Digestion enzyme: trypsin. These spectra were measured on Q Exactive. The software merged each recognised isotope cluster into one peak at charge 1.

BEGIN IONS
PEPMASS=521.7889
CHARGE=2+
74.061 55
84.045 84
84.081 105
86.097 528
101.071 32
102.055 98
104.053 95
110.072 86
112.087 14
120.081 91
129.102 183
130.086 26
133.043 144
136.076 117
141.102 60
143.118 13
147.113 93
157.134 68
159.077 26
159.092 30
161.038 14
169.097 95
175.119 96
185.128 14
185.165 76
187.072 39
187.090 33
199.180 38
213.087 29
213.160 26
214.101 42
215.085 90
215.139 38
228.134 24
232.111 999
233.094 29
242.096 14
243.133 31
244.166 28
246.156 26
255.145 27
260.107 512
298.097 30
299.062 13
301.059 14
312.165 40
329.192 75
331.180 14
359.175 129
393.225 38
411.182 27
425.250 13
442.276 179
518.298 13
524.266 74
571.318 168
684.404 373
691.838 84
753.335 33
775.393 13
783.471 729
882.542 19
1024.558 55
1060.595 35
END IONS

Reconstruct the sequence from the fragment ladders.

The precursor at m/z 521.7889 with charge 2+ has a neutral mass of 1041.563 Da.

Starting from water plus a proton (19.018), the y series reads from the C-terminus:
y1 175.119: +156.101 = R
y3 329.192: +154.073 = a gap (could be G + P, in either order)
y4 442.276: +113.084 = L/I
y5 571.318: +129.042 = E
y6 684.404: +113.086 = L/I
y7 783.471: +99.067 = V
y8 882.542: +99.071 = V
Intact peptide (MH+) less the final y ion: 160.03 = C(+57.02)

b-ion ladder, read starting at the N-terminus, from a single proton (1.007):
b2 260.107: +259.100 = a gap (could be C(+57.02) + V, or M + Q, in either order)
b3 359.175: +99.068 = V

That gives C[Carbamidomethyl]VVLEL(154.073 Da)R; these steps do not settle the rest. L = Leu or Ile.

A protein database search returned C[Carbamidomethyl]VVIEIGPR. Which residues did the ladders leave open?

GP weighs 154.074, for the gap of 154.073.
Whole peptide: calculated 1041.564 Da, measured 1041.563.

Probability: 99%
Peak labels: y1 175.119; y3 329.192; y4 442.276; y5 571.318; y6 684.404; y7 783.471; y8 882.542; b2 260.107; b3 359.175; y2-NH3 255.145; y3-NH3 312.165; y4-NH3 425.250; b2-H2O 242.096; a1 133.043; a2 232.111; a3 331.180; internal-VI-CO 185.165; internal-VI 213.160; internal-IE-CO 215.139; internal-IE 243.133; immonium E-H2O 84.045; immonium L/I 86.097; immonium E 102.055; immonium R-NH3 112.087